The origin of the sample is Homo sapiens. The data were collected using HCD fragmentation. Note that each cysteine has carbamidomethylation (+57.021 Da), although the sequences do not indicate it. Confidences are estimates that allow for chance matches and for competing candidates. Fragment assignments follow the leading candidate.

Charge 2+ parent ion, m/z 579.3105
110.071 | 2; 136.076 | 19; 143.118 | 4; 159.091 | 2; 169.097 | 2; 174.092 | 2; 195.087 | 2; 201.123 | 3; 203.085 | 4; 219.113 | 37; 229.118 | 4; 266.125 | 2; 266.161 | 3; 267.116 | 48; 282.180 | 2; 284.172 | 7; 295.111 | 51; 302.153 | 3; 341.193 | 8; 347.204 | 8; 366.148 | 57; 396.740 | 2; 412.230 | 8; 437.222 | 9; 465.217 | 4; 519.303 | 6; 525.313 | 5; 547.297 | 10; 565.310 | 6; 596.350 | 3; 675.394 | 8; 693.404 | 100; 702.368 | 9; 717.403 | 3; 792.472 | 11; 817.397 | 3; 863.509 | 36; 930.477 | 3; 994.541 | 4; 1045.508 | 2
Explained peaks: 284.17: y2, 341.19: y3, 412.23: y4, 525.31: y5, 596.35: y6, 693.40: y7, 347.20: y7²⁺, 792.47: y8, 396.74: y8²⁺, 863.51: y9, 994.54: y10, 295.11: b2, 366.15: b3, 465.22: b4, 266.16: y2-H2O, 267.12: a2, 437.22: a4, 169.10: int. PA, 195.09: int. GH, 203.09: int. MA, 266.13: int. AGH, 282.18: int. PAL, 302.15: int. MAV, 547.30: int. PALAGH, 110.07: H immonium, 136.08: Y immonium
Best hit: YMAVPALAGHK
Certainty: secure, 99%
Chemical formula: C53H84N14O13S; Intensity explained: 82%; Source protein: Epidermal growth factor-like protein 6 (EGFL6, Q8IUX8); Position in protein: 433-443; Observed mass: 1156.606 Da; Order not fixed by the main ion series: H10-K11